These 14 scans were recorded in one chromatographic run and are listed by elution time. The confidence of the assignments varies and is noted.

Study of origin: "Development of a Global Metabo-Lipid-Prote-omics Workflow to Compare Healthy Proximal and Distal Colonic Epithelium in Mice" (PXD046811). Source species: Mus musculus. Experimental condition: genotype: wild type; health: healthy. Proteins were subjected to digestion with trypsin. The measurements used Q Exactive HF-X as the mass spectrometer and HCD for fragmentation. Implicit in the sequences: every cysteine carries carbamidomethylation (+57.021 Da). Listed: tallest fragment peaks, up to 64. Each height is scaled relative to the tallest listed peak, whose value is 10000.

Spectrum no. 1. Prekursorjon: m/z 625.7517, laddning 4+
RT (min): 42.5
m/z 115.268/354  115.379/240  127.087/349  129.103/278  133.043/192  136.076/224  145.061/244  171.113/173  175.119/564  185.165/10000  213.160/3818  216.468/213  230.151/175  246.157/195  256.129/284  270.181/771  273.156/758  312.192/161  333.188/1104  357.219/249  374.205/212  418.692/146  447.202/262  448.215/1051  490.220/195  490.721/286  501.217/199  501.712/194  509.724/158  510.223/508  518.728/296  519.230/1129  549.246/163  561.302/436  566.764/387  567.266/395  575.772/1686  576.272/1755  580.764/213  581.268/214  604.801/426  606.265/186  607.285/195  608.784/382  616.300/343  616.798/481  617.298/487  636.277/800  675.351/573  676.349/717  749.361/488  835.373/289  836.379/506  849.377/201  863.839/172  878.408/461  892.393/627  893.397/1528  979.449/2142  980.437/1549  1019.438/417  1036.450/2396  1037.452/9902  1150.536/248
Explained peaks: y1 +R 175.119, y5 606.265, y15++ 863.839, imm. C(cam) 133.043, imm. Y 136.076
Match: GRCEDGVCVCHAGYSGEDCGVR
How sure: toss-up, 60%
Likely interfering peptide: VIGSGCNLDSAR (2+), giving b2 213.160, y2 246.157, b3 270.181, y3 333.188, y4 448.215, y5 561.302, y7 835.373, y8 892.393, y10 1036.450

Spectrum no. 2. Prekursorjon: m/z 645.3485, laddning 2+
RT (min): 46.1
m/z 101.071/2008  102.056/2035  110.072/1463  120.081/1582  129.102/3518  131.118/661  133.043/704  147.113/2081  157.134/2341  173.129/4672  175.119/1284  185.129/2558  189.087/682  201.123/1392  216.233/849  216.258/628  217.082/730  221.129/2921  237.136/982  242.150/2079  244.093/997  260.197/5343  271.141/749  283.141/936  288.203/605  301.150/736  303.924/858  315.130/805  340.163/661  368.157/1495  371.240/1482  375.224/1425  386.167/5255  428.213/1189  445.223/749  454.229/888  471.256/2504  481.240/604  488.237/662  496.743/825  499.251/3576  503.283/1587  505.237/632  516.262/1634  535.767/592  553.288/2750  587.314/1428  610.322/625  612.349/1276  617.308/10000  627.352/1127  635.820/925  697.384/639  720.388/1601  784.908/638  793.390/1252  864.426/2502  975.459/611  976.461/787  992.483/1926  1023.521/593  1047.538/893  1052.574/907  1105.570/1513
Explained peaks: y1 +K 147.113, y6 793.390, y7 +A 864.426, y8 +Q 992.483, y8++ 496.743, y9 +L 1105.570, y9++ 553.288, b2 +AI 185.129, y1-H2O 129.102, y8-NH3 975.459, y8-NH3++ 488.237, a2 157.134, internal QAT-H2O 283.141, internal QAT 301.150, imm. Q 101.071, imm. E 102.056
Match: AILQATMREEK
How sure: near certain, 99%
Backbone bonds with an ion: 5 of 10

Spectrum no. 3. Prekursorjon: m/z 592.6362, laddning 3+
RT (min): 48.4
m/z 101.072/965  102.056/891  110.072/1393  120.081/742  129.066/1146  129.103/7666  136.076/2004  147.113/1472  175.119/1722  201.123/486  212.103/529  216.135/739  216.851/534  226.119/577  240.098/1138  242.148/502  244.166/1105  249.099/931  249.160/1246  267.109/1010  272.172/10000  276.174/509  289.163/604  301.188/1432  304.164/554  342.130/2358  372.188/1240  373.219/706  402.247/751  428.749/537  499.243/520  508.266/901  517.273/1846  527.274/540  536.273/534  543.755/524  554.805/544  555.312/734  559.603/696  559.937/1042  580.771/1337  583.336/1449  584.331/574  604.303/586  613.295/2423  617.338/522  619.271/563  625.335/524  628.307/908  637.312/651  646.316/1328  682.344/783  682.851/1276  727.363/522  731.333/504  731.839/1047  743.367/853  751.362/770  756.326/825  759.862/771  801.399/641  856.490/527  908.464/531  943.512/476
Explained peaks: y1 +R 175.119, y2 +P 272.172, y5 +PED 613.295, b2 +EH 267.109, b14++ 801.399, b2-H2O 249.099, a1 102.056, internal PED 342.130, imm. Q 101.072, imm. H 110.072
Match: EHVDKAIELQPEDPR
How sure: very likely, 90%
Backbone bonds with an ion: 4 of 14

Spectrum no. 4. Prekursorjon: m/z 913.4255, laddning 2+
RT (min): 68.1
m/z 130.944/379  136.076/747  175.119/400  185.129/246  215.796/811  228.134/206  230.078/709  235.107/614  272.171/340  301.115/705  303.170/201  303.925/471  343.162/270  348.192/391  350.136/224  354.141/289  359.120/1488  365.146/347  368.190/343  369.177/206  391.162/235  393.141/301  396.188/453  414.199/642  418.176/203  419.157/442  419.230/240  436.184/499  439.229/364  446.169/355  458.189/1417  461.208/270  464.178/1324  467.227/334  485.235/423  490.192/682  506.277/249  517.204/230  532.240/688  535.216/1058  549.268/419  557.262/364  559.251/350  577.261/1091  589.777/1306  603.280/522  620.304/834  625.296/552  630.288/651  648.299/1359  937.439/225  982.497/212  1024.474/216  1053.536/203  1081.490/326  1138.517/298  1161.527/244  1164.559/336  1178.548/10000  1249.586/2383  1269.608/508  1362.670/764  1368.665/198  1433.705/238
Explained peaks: y1 +R 175.119, y4 +MSL 506.277, y8 937.439, y9 +S 1024.474, y10 +G 1081.490, y11 +P 1178.548, y11++ 589.777, y12 +A 1249.586, y12++ 625.296, y13 +L 1362.670, y14 +A 1433.705, b3 +GGD 230.078, b4 +Y 393.141, b5 +A 464.178, b6 +L 577.261, b7 +A 648.299, y11-NH3 1161.527, b5-H2O 446.169, b6-H2O 559.251, b7-H2O 630.288, a4 365.146, a5 436.184, a6 549.268, a7 620.304, internal AL 185.129, internal YA 235.107, internal YAL 348.192, internal DYA 350.136, internal YALA 419.230, internal EMSL 461.208, imm. Y 136.076
Match: GGDYALAPGSQSSEMSLR
How sure: near certain, 99%
Backbone bonds with an ion: 10 of 17

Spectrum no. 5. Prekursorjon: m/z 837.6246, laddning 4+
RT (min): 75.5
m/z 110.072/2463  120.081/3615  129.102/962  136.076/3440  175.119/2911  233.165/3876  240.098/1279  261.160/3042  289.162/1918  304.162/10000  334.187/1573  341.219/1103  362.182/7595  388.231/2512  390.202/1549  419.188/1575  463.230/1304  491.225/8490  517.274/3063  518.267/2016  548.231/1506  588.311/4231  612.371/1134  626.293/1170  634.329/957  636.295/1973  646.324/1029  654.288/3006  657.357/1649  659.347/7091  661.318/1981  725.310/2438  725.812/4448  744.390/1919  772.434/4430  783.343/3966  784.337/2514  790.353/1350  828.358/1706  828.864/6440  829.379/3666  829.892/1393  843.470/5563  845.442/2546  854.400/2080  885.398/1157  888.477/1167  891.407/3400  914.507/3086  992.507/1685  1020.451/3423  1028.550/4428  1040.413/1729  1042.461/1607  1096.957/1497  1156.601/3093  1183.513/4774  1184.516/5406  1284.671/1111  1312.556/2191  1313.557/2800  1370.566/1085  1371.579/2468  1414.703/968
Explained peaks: y3 +PPK 341.219, y7 657.357, y8 +S 744.390, y9 +T 845.442, y10 +F 992.507, b18++ 1040.413, b19++ +I 1096.957, y1-H2O 129.102, imm. H 110.072, imm. F 120.081, imm. Y 136.076
Match: YASDSHTCVDTKHDEMMAIYFTSGTTGPPK
How sure: toss-up, 60%
Likely interfering peptide: KQLIEPVQYDEQGMAFSTSEGR (3+), giving y1 175.119, b5 612.371, y6 636.295, y8 854.400, y10 1042.461

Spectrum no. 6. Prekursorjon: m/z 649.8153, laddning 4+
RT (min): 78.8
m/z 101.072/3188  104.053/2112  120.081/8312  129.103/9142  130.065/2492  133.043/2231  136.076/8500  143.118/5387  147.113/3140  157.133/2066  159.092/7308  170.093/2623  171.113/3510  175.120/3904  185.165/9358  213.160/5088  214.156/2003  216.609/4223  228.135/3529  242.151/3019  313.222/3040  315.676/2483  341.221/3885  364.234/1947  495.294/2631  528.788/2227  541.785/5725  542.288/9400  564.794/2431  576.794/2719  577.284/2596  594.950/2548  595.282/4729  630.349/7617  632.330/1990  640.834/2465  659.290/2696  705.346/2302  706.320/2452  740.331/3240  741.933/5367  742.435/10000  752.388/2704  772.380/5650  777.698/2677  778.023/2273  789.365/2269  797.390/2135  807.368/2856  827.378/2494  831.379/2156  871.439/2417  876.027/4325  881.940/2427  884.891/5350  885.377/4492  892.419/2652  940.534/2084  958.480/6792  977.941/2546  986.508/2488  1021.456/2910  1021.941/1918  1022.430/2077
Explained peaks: y1 +R 175.120, y10++ 576.794, y12++ +AW 705.346, y14++ +ED 827.378, y15++ +D 884.891, y16++ +W 977.941, y17++ +S 1021.456, b2 +VL 213.160, b3 +Q 341.221, y5-H2O 632.330, a2 185.165, a3 313.222, imm. Q 101.072, imm. M 104.053, imm. W 159.092
Match: VLQLTSWDEDAWASKDTEAM[+15.9949]KR
How sure: very likely, 90%
Backbone bonds with an ion: 9 of 21

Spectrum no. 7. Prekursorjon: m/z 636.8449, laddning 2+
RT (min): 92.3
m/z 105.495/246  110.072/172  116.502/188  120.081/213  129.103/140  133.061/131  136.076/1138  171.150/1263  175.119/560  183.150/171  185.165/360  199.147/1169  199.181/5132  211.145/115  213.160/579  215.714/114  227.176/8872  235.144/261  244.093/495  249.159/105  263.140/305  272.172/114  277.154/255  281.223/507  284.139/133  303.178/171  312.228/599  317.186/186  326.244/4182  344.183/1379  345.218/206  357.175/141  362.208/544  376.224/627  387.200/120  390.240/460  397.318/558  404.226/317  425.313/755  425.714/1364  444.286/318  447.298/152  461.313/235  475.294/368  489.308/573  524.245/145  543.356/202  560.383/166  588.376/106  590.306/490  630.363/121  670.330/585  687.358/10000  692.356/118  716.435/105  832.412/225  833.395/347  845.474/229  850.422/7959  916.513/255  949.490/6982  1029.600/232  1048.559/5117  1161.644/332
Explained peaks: y1 +R 175.119, y6 716.435, y7 +E 845.474, y8 +A 916.513, y9 +L 1029.600, b2 +DQ 244.093, b3 +L 357.175
Match: DQLAEELSVLR
How sure: very likely, 90%
Backbone bonds with an ion: 5 of 10

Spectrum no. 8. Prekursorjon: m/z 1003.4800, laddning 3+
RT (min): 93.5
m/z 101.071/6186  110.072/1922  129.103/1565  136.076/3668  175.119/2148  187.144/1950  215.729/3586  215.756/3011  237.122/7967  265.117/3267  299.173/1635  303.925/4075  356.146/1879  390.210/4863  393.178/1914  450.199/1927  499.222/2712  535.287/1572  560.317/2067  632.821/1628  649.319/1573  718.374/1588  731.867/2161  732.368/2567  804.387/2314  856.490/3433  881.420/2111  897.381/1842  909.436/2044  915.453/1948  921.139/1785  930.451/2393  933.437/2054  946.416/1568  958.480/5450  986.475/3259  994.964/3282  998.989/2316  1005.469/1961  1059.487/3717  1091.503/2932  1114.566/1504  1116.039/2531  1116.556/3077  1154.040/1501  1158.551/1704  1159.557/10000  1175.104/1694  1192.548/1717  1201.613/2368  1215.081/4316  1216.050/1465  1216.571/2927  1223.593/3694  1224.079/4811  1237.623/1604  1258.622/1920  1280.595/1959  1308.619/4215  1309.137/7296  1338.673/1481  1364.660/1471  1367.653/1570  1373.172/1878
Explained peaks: y8 958.480, y10 +GV 1114.566, y11 +S 1201.613, y12 +H 1338.673, y16++ 930.451, y17++ +E 994.964, y18++ +E 1059.487, y19++ +L 1116.039, y20++ +S 1159.557, y21++ +Q 1223.593, y23++ +GL 1308.619, b2 +TY 265.117, b3 +Q 393.178, b4 +G 450.199, y1-H2O 129.103, y17-NH3++ 986.475, y21-NH3++ 1215.081, a2 237.122, internal QGL 299.173, imm. Q 101.071, imm. H 110.072, imm. Y 136.076
Match: TYQGLQSLEEVCVYHSGVPIFHEGMK
How sure: near certain, 99%
Backbone bonds with an ion: 13 of 25

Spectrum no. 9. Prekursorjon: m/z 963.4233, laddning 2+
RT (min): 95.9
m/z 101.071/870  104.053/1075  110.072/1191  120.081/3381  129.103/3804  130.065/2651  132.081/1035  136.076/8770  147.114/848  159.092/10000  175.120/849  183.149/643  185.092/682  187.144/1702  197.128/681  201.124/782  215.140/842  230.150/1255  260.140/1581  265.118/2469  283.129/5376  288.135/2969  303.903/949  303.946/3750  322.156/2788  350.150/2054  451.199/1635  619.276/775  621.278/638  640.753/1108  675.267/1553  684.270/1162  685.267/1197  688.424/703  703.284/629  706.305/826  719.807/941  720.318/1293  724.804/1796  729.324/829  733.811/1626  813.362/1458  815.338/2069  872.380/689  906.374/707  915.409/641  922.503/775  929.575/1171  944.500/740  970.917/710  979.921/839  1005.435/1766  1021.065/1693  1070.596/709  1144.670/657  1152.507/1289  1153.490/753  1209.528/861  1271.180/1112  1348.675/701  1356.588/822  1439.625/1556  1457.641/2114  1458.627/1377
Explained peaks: y2 +YT 283.129, b2 +TK 230.150, b5 +EEM 619.276, b6 +S 706.305, b9 +NAN 1005.435, b10 +F 1152.507, b11 +G 1209.528, b12 +F 1356.588, b13 +T 1457.641, b13++ 729.324, y2-H2O 265.118, y3-H2O 451.199, b13-H2O 1439.625, b13-H2O++ 720.318, b14-H2O++ 813.362, internal TW-CO 260.140, internal TW 288.135, internal WY-CO 322.156, internal WY 350.150, imm. M 104.053, imm. F 120.081, imm. Y 136.076, imm. W 159.092
Match: TKEEMSNANFGFTWYT
How sure: near certain, 99%
Backbone bonds with an ion: 9 of 15

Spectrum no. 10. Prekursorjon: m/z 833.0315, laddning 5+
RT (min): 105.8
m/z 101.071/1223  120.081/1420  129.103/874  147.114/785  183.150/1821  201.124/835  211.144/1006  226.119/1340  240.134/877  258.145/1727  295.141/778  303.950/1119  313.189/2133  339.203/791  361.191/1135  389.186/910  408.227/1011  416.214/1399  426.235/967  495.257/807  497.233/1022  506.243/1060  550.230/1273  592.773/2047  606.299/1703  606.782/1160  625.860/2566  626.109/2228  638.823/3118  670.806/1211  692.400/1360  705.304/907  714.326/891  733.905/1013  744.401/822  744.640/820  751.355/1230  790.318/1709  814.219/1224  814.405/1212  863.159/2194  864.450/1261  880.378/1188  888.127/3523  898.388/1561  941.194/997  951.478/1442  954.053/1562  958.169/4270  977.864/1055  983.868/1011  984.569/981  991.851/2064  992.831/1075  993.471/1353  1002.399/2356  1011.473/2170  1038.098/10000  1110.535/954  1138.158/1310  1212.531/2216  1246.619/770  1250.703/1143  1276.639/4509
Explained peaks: y1 +K 147.114, y18++ 954.053, y20++ +PA 1038.098, y20+++ 692.400, y22++ +SI 1138.158, y24++ +PQ 1250.703, y25+++ +S 863.159, y27+++ +SF 941.194, y28+++ +Q 983.868, b6 790.318, b8 +PD 1002.399, b9++ +P 550.230, b10 +I 1212.531, b10++ 606.782, b11++ +Q 670.806, b12++ +S 714.326, y1-H2O 129.103, y2-H2O 258.145, b12-H2O++ 705.304, internal PIQ 339.203, internal PIQS 426.235, imm. Q 101.071, imm. F 120.081
Match: MTEQHYPDPIQSFSPQSIPAPLKGSIDILAEGRPALEK
How sure: very likely, 90%
Backbone bonds with an ion: 12 of 37

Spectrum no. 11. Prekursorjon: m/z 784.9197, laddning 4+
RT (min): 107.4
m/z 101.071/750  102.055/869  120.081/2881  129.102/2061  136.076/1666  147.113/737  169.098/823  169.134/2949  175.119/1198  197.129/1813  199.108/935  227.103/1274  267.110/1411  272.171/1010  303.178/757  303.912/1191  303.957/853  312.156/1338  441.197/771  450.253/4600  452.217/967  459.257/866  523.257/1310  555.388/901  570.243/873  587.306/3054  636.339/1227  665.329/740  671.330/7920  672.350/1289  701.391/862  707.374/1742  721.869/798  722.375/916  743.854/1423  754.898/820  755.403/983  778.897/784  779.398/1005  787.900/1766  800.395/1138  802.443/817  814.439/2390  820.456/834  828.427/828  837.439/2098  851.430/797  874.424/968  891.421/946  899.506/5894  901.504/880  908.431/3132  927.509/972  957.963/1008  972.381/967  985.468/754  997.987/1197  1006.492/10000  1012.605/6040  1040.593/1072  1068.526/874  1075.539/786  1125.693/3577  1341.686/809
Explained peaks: y1 +R 175.119, y2 +Q 303.178, y4 +HF 587.306, y6 +NI 814.439, y7 +L 927.509, y8 +L 1040.593, y11 +GED 1341.686, y12++ +T 721.869, y15++ +DEE 908.431, y16++ +V 957.963, y17++ +P 1006.492, y17+++ 671.330, b5 555.388, b10 1012.605, b11 +I 1125.693, y17-NH3++ 997.987, internal PV-CO 169.134, internal PV 197.129, internal PVD 312.156, internal PVDE 441.197, internal PVDEE 570.243, imm. Q 101.071, imm. E 102.055, imm. F 120.081, y12++ 13C 722.375
Match: KTVLLTGLEGIPVDEETGEDLLNIHFQR
How sure: near certain, 99%
Backbone bonds with an ion: 13 of 27

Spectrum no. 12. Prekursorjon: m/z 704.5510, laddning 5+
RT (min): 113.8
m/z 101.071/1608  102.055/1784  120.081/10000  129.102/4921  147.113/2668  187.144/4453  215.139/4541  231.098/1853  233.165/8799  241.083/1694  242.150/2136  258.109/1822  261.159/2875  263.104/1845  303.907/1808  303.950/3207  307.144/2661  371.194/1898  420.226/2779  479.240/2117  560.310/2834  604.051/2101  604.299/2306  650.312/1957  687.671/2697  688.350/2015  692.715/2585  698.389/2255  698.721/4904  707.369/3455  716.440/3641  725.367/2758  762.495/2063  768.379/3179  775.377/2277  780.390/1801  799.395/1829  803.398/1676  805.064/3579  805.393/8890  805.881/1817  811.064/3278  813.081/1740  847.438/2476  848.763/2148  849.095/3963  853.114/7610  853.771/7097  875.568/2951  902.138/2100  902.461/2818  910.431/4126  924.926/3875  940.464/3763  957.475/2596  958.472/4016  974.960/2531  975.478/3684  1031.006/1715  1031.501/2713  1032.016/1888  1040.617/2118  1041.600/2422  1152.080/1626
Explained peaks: y1 +K 147.113, y2 +C 307.144, y3 +I 420.226, y14++ 805.881, y16++ +TH 924.926, y18++ +LV 1031.006, y18+++ 687.671, y19+++ +I 725.367, y20++ +E 1152.080, y20+++ 768.379, y21+++ +Q 811.064, y22+++ +I 848.763, b7 803.398, b9 +TA 975.478, y1-H2O 129.102, b9-H2O 957.475, a1 101.071, internal IQE 371.194, imm. E 102.055, imm. F 120.081, y22+++ 13C 849.095, y18++ 13C 1031.501
Match: QALVEFDTAIQEILVTHWHSDHSGGIVDICK
How sure: very likely, 90%
Backbone bonds with an ion: 11 of 30

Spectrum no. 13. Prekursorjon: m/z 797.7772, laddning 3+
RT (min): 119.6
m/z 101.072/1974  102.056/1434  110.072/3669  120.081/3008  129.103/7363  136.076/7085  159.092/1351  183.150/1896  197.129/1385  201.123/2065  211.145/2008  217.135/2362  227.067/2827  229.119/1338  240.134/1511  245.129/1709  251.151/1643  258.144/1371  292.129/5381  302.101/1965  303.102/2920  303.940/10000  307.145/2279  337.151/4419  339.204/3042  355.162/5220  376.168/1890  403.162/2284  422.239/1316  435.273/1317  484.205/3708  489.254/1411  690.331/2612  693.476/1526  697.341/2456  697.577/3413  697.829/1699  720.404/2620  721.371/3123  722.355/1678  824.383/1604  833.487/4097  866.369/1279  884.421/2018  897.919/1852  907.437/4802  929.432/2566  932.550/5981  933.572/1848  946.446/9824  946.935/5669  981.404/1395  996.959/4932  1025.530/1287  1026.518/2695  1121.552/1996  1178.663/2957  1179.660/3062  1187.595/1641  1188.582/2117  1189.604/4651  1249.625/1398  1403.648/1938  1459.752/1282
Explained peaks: y7 907.437, y9 +TL 1121.552, y10 +Q 1249.625, y12 +PL 1459.752, b2 +LH 251.151, b4 +LA 435.273, b7 +IGD 720.404, b8 +I 833.487, b9 +V 932.550, y1-H2O 129.103, y12-H2O++ 721.371, imm. Q 101.072, imm. E 102.056, imm. H 110.072, imm. W 159.092
Match: LHLAIGDIVPLQTLWMENTVK
How sure: very likely, 90%
Backbone bonds with an ion: 8 of 20

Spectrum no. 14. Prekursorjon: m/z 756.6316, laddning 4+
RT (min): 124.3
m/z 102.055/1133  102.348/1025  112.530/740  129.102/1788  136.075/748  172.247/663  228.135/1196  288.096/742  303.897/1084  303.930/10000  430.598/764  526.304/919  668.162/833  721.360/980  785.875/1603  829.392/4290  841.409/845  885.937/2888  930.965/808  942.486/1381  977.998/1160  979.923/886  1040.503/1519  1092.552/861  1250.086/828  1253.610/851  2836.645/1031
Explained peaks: y8 1040.503, y11++ +LCK 721.360, y12++ +E 785.875, y13++ +S 829.392, y14++ +I 885.937, y15++ +L 942.486, y16++ +A 977.998, b2 +LN 228.135, b5 +NAL 526.304, b8 +GEE 841.409, y1-H2O 129.102, imm. E 102.055, imm. Y 136.075
Match: LNNALGEEVEALISELCKPNEFDKYK
How sure: very likely, 90%
Backbone bonds with an ion: 10 of 25